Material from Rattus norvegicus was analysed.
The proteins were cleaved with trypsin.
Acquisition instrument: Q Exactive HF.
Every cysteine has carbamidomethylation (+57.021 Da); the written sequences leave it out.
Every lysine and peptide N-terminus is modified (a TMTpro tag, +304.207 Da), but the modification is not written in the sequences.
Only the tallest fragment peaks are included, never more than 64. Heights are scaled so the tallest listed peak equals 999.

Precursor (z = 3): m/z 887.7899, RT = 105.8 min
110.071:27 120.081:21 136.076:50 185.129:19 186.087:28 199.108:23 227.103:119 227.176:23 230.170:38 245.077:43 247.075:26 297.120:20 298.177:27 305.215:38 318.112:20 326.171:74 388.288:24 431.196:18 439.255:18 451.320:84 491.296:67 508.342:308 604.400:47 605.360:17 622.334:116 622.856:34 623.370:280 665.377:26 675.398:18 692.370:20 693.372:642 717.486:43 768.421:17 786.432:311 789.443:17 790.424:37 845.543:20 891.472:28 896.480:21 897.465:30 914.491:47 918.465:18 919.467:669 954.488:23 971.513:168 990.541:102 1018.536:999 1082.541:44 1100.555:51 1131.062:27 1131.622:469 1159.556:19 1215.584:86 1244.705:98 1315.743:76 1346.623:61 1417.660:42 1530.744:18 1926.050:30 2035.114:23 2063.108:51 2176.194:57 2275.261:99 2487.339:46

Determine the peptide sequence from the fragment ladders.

The precursor's neutral mass is 2660.348 Da, given m/z 887.7899 and charge 3+.

y ladder from the C-terminus, baseline water + proton = 19.018:
y1 451.320: +432.302 = K(+304.21)
y2 508.342: +57.022 = G
y3 623.370: +115.028 = D
y4 786.432: +163.062 = Y
y5 914.491: +128.059 = Q
y6 971.513: +57.022 = G
y7 1100.555: +129.042 = E
y8 1215.584: +115.029 = D
y9 1346.623: +131.039 = M
y10 1417.660: +71.037 = A
y11 1530.744: +113.084 = L/I
Last y ion to whole peptide (MH+): 1130.61 = a gap, not read here

From a start of one proton (1.007), the b ions read from the N-terminal end:
b1 491.296: +490.289 = W with the terminal +304.21
b2 622.334: +131.038 = M
b3 693.372: +71.038 = A
b4 790.424: +97.052 = P
b5 919.467: +129.043 = E
b6 1018.536: +99.069 = V
b7 1131.622: +113.086 = L/I
b8 1244.705: +113.083 = L/I
b9 1315.743: +71.038 = A

We match the spectrum to WMAPEVILAMDEGQYDGK, calculated mass 2660.348 Da. The steps do not tell L from I, so the letters chosen there are not shown by the ladders.

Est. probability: 99%
Matched peaks: {"136.076": "Imm-Y", "185.129": "LA internal", "186.087": "GQ internal", "199.108": "PE-CO internal", "227.103": "PE internal", "227.176": "IL internal", "245.077": "DE internal", "247.075": "MD internal", "305.215": "whole tag", "318.112": "AMD internal", "326.171": "PEV internal", "431.196": "LAMD internal", "439.255": "PEVI internal", "451.320": "y1", "491.296": "b1", "508.342": "y2", "605.360": "y3-H2O", "622.334": "b2", "623.370": "y3", "665.377": "a3", "693.372": "b3", "768.421": "y4-H2O", "786.432": "y4", "790.424": "b4", "891.472": "a5", "896.480": "y5-H2O", "897.465": "y5-NH3", "914.491": "y5", "919.467": "b5", "954.488": "y6-NH3", "971.513": "y6", "990.541": "a6", "1018.536": "b6", "1082.541": "y7-H2O", "1100.555": "y7", "1131.622": "b7", "1215.584": "y8", "1244.705": "b8", "1315.743": "b9", "1346.623": "y9", "1417.660": "y10", "1530.744": "y11"}